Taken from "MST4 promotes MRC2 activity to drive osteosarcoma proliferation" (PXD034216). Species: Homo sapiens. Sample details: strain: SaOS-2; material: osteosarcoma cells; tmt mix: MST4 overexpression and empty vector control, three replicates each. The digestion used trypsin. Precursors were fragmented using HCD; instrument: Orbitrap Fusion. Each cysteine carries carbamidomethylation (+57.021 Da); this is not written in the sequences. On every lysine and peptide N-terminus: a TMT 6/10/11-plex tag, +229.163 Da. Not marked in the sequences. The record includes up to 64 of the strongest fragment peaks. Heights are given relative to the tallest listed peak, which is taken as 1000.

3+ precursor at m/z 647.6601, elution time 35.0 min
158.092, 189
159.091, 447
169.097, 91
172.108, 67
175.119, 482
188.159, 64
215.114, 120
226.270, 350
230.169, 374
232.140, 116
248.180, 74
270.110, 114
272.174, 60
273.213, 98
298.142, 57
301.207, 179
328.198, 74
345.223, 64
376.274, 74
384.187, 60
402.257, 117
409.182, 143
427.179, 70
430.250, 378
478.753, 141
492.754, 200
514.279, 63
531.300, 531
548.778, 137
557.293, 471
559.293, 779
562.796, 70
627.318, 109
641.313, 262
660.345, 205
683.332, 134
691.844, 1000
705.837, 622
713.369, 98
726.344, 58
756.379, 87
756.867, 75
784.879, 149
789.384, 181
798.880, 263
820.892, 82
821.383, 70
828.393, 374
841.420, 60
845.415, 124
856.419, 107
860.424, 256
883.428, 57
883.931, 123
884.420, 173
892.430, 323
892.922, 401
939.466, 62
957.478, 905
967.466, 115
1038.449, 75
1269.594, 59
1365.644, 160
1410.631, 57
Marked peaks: 175.12 [y1], 232.14 [y2], 345.22 [y3], 531.30 [y4], 660.35 [y5], 789.38 [y6], 860.42 [y7], 957.48 [y8], 557.29 [y9²⁺], 691.84 [y12²⁺], 820.89 [y14²⁺], 301.21 [b1], 430.25 [b2], 559.29 [b3], 713.37 [b5], 828.39 [b6], 492.75 [b7²⁺], 641.31 [b10²⁺], 705.84 [b11²⁺], 798.88 [b12²⁺], 883.93 [b14²⁺], 158.09 [y1-NH3], 215.11 [y2-NH3], 328.20 [y3-NH3], 514.28 [y4-NH3], 939.47 [y8-H2O], 548.78 [y9-NH3²⁺], 1365.64 [y12-NH3], 683.33 [y12-NH3²⁺], 967.47 [b7-NH3], 273.21 [a1], 402.26 [a2], 169.10 [int(PA)], 270.11 [int(PGD)], 298.14 [int(PAE)], 427.18 [int(PAEE)], 726.34 [int(PAEEWL)], 159.09 [W immonium], 230.17 [whole tag]
Matches:
- AEEPGDRPAEEWLGR 99%
PTMs: only the fixed ones | Formula: C81[13C]4H130N23[15N]O28 | Mass error: -0.3 ppm | Cleavages seen: 13 of 14 | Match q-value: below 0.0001 | Source protein: Vesicle transport protein SFT2C (SFT2D3, Q587I9) | Neutral mass: 1939.958 Da | Order not fixed by the main ion series: P4-G5